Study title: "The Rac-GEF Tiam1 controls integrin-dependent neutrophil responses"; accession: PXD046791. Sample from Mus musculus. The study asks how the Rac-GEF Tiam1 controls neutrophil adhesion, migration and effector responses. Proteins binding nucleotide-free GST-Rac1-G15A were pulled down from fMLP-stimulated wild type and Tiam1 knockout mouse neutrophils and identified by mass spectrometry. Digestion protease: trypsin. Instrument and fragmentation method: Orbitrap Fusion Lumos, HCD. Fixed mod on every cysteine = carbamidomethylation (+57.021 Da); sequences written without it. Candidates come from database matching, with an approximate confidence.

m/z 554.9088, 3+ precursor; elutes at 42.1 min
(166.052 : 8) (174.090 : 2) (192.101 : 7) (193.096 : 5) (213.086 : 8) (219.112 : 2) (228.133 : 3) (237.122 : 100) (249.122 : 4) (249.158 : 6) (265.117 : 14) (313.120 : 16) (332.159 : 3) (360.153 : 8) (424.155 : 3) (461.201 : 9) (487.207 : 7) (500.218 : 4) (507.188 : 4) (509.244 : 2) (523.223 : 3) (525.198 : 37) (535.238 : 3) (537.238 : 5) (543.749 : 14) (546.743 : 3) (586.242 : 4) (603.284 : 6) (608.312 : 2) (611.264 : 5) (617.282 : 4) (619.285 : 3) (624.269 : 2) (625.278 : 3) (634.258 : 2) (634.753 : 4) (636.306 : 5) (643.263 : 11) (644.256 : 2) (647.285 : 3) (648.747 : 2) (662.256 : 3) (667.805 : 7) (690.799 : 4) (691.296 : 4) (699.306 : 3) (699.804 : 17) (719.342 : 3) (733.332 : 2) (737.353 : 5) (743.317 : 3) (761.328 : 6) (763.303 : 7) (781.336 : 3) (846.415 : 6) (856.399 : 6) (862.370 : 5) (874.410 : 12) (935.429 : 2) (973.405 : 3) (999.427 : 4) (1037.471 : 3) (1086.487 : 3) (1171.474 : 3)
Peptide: TYLNGDHVTHPDFM[Oxidation]
Match confidence: 99%
Alternatives: none
Elemental formula: C73H103N19O24S
Theoretical neutral mass: 1661.7144 Da
Mass error: -5.9 ppm
Bonds covered: 11 of 13
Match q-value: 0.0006
Species: Schistosoma japonicum
Residues whose order the peaks leave open: G5-D6, P11-D12
Fragment matches: y(1) 166.052 | int. PD 213.086 | int. LN 228.133 | a(2) 237.122 | y(2)-CH4SO 249.122 | b(2) 265.117 | y(2) 313.120 | int. PDF 360.153 | int. NGDH 424.155 | y(4)-CH4SO 461.201 | y(8)++ 500.218 | y(4)-H2O 507.188 | y(4) 525.198 | y(10)++ 586.242 | y(11)-CH4SO++ 611.264 | y(11)-H2O++ 634.258 | y(11)-NH3++ 634.753 | y(11)++ 643.263 | y(5) 662.256 | y(12)-CH4SO++ 667.805 | y(12)-H2O++ 690.799 | y(12)-NH3++ 691.296 | y(6)-CH4SO 699.306 | y(12)++ 699.804 | y(6) 763.303 | y(13)++ 781.336 | y(7) 862.370 | y(8)-CH4SO 935.429 | y(8) 999.427 | y(10) 1171.474